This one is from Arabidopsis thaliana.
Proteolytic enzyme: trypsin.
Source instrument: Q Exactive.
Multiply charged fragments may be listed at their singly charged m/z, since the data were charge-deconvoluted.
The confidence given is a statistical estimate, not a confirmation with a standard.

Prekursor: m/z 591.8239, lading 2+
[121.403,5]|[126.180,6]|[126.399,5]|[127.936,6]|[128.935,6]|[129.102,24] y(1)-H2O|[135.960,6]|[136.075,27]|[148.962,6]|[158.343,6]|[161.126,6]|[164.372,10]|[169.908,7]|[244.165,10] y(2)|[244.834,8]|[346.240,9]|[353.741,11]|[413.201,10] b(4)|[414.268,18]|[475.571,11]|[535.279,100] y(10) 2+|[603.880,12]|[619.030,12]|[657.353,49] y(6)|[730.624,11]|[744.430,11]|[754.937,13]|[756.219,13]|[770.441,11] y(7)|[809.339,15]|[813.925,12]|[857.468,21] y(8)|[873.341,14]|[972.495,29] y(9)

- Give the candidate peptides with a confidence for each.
    IPDSLAEVNPK - confident, 99%